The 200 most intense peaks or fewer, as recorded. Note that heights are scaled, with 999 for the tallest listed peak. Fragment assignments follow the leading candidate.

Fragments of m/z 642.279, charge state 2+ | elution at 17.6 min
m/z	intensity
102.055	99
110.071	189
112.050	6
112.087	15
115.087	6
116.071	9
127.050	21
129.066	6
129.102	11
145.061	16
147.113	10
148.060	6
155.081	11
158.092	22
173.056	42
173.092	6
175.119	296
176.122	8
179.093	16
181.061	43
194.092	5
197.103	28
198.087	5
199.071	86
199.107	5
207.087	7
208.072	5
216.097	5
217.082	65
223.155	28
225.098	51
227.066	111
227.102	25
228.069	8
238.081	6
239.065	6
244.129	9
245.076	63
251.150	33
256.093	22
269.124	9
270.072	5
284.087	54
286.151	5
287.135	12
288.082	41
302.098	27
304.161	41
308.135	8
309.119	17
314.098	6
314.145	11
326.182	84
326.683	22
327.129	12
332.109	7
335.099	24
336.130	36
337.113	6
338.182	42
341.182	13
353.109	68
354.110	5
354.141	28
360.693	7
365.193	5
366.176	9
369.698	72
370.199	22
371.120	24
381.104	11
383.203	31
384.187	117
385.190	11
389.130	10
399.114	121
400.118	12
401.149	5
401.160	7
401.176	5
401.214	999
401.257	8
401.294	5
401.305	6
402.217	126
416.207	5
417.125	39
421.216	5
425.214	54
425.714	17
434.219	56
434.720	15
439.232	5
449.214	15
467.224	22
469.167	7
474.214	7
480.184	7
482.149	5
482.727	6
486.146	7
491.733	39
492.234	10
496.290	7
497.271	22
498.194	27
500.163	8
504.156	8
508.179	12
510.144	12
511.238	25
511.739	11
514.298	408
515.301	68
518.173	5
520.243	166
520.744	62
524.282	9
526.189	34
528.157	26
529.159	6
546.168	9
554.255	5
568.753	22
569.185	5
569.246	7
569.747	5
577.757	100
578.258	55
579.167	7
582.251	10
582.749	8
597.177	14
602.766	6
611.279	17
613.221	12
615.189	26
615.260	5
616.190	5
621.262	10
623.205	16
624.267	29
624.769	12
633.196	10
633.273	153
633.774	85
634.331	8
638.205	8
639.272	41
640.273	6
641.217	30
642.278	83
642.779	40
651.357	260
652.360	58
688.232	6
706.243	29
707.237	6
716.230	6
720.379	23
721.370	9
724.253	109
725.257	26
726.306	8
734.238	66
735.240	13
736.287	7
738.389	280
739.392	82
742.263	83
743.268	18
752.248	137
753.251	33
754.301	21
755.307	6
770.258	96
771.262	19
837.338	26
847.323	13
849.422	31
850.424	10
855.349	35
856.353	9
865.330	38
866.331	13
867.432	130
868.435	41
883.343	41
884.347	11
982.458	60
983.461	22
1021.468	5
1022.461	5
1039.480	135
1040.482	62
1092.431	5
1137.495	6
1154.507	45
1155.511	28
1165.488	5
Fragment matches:
y1	175.119
y2	304.161
y3	401.214
y4	514.298
y5	651.357
y5^2	326.182
y6	738.389
y6^2	369.698
y7	867.432
y7^2	434.219
y8	982.458
y8^2	491.733
y9	1039.480
y9^2	520.243
y10	1154.507
y10^2	577.757
b2	245.076
b3	302.098
b4	417.125
b5	546.168
b6	633.196
b7	770.258
b8	883.343
y1-NH3	158.092
y2-H2O	286.151
y2-NH3	287.135
y3-H2O	383.203
y3-NH3	384.187
y4-H2O	496.290
y4-NH3	497.271
y5-NH3	634.331
y6-H2O	720.379
y6-H2O^2	360.693
y7-H2O	849.422
y7-H2O^2	425.214
y8-H2O^2	482.727
y9-H2O	1021.468
y9-NH3	1022.461
y9-H2O^2	511.238
y10-H2O^2	568.753
y10-NH3^2	569.246
b2-H2O	227.066
b3-H2O	284.087
b4-H2O	399.114
b5-H2O	528.157
b6-H2O	615.189
b7-H2O	752.248
b8-H2O	865.330
a1	102.055
a2	217.082
a4	389.130
a5	518.173
a7	742.263
a8	855.349
parent-H2O^2	633.273
parent^2	642.278
internal N(deam)G-CO	145.061
internal N(deam)G	173.056
internal SH-CO	197.103
internal PE-CO	199.107
internal SH-H2O	207.087
internal HL-CO	223.155
internal SH	225.098
internal PE	227.102
internal HL	251.150
internal N(deam)GD	288.082
internal DES-H2O	314.098
internal DES	332.109
internal ESH-H2O	336.130
internal SHL	338.182
internal ESH	354.141
internal ESHL	467.224
internal DESH	469.167
imm H	110.071
imm R-NH3	112.087
y1 13C	176.122
b2-H2O 13C	228.069
y5^2 13C	326.683
y6^2 13C	370.199
y3-NH3 13C	385.190
b4-H2O 13C	400.118
y7-H2O^2 13C	425.714
y7^2 13C	434.720
y8^2 13C	492.234
y9-H2O^2 13C	511.739
y4 13C	515.301
y9^2 13C	520.744
b5-H2O 13C	529.159
y10-NH3^2 13C	569.747
y10^2 13C	578.258
b6-H2O 13C	616.190
parent-H2O^2 13C	633.774
parent^2 13C	642.779
y5 13C	652.360
y6 13C	739.392
a7 13C	743.268
b7-H2O 13C	753.251
b7 13C	771.262
y7-H2O 13C	850.424
a8 13C	856.353
b8-H2O 13C	866.331
y7 13C	868.435
b8 13C	884.347
y8 13C	983.461
y9 13C	1040.482
y10 13C	1155.511
Possible sequences:
  EN(deam)GDESHLPER	almost certain
Modifications: deamidation on N2
Share of listed intensity explained: 81%
Protein: Secretogranin-2 (SCG2, P13521)
Position in protein: 92-102
Species: Homo sapiens

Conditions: Sample origin: Homo sapiens. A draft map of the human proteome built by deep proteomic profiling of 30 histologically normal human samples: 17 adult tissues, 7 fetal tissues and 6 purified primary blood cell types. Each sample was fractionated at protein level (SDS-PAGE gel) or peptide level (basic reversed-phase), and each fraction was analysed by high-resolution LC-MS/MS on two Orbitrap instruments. Conditions of this sample: clinical group: histologically normal; time: adult; material: adrenal gland; extract: basic reversed-phase peptide fractionation; method: basic reversed-phase fractionation, LTQ Orbitrap Velos; fraction: 12. Peptides were produced with trypsin as the protease. Tandem mass spectra were obtained by HCD.